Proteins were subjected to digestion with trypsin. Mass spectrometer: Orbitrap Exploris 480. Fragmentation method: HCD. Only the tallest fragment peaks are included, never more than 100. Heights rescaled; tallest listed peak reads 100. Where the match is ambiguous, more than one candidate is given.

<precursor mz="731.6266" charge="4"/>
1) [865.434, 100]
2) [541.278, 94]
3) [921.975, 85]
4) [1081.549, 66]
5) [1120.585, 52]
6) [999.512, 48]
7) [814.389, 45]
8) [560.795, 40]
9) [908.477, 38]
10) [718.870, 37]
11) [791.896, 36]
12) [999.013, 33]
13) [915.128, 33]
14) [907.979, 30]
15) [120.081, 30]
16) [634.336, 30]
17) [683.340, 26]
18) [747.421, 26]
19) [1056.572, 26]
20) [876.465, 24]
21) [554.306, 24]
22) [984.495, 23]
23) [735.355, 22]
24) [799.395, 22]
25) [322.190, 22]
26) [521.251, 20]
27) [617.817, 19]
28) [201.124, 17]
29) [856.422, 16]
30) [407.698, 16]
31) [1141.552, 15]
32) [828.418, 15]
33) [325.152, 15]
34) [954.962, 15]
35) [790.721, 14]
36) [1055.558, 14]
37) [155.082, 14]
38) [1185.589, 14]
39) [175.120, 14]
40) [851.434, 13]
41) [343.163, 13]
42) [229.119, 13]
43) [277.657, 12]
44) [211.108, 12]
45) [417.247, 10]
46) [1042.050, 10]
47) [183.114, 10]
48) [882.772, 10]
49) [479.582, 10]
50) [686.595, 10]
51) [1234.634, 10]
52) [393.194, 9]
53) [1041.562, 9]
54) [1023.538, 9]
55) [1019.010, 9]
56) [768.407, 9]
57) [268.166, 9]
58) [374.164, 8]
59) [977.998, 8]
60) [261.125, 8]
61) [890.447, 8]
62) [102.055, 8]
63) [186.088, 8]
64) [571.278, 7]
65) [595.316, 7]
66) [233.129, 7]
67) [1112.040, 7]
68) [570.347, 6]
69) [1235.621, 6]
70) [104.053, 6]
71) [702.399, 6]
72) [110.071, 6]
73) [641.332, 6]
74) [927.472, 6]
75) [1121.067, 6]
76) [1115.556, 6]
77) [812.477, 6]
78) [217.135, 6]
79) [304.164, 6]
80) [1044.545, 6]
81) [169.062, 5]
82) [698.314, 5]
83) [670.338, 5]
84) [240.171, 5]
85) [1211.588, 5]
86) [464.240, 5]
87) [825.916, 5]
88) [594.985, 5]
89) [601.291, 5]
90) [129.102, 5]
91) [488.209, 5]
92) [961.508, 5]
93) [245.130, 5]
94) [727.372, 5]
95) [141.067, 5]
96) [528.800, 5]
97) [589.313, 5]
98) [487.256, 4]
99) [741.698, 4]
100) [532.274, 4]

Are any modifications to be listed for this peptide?
No, none.

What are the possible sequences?
GREVEIDGIGDGRDIFIPGIMEHIER (prob. 99%)

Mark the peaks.
imm E 102.055
imm M 104.053
imm H 110.071
imm F 120.081
int(PG) 155.082
y1 175.120
int(IPG) 268.166
y4 2+ 277.657
y2 304.164
y6 2+ 407.698
y3 417.247
y7 2+ 464.240
y9-H2O 2+ 532.274
y9 2+ 541.278
y4 554.306
b5 571.278
y10-NH3 2+ 589.313
y15 3+ 594.985
y15 3+ isotope 595.316
prec-NH3 4+ 727.372
b14 2+ 735.355
b15 2+ 791.896
b7 799.395
y6 814.389
a8 828.418
b8 856.422
b16 2+ 865.434
b17 2+ 921.975
y7 927.472
y17 2+ 977.998
y8 984.495
b19 2+ 999.013
b19 2+ isotope 999.512
b20 2+ 1055.558
y9 1081.549
y20-NH3 2+ 1112.040
b21 2+ 1121.067
b11 1141.552
b22 2+ 1185.589
Probable co-eluting peptide: EVNPFEIIQAM[Oxidation]R (2+), giving b2 229.119, b3 343.163, y3 393.194, y4 521.251, y5 634.336, y6 747.421, y7 876.465, y8 1023.538, y9 1120.585, y10 1234.634